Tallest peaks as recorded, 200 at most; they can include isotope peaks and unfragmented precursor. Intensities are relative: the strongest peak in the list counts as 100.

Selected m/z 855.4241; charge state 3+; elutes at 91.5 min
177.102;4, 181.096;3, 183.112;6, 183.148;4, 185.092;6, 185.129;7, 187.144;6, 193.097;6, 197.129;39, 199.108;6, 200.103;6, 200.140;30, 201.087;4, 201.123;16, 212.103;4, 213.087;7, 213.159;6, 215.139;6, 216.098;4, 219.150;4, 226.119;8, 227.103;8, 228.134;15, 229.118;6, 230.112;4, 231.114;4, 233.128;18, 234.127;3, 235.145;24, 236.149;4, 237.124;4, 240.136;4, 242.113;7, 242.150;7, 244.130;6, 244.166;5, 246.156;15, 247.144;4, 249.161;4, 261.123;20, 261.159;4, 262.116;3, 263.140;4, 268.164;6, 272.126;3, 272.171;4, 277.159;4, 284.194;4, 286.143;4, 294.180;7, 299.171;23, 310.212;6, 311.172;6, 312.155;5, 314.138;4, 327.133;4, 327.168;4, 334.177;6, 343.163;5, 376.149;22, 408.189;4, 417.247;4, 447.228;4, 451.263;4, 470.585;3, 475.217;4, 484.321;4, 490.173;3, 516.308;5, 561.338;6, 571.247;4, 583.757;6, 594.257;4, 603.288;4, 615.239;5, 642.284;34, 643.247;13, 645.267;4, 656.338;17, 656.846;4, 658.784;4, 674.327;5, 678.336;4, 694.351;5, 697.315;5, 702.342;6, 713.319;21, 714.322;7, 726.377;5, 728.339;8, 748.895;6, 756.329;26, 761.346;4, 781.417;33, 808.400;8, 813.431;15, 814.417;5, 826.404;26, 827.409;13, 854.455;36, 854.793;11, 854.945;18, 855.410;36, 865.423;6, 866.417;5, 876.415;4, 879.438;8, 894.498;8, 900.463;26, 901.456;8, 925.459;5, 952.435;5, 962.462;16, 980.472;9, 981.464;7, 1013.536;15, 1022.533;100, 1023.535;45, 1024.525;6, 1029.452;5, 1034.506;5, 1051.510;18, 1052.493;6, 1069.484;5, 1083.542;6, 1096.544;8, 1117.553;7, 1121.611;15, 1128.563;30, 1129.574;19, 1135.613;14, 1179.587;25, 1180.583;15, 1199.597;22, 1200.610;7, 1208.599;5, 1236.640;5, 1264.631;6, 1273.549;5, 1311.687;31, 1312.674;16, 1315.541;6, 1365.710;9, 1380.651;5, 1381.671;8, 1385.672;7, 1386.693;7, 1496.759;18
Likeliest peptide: [+57.0215]-AVTLHDQGTAQWADLSSQFYLR, 65%
Labelled peaks: 451.263 y_3 +YLR, 726.377 y_5 +QF, 813.431 y_6 +S, 900.463 y_7 +S, 1013.536 y_8 +L, 1128.563 y_9 +D, 1199.597 y_10 +A, 1385.672 y_11 +W, 228.134 b_2 +[+57.0215]-AV, 694.351 b_6, 879.438 b_8 +QG, 980.472 b_9 +T, 1051.510 b_10 +A, 1179.587 b_11 +Q, 876.415 b_16^2, 311.172 b_3-H2O, 962.462 b_9-H2O, 1034.506 b_10-NH3, 674.327 b_12-H2O^2, 200.140 a_2, 212.103 GTA-H2O internal, 230.112 GTA internal, 1129.574 y_9+i, 1180.583 b_11+i, 1200.610 y_10+i

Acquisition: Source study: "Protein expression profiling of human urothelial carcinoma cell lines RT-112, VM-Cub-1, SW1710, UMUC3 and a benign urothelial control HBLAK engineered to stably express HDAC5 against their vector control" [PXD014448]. The sample was prepared from Homo sapiens. Sample conditions: strain: RT-112; material: cultured cells; genotype: empty vector control; health: urothelial carcinoma; medium: DMEM GlutaMAX with 10% fetal calf serum. Peptides were generated by digestion with trypsin. MS2 spectra: HCD, acquired on Q Exactive.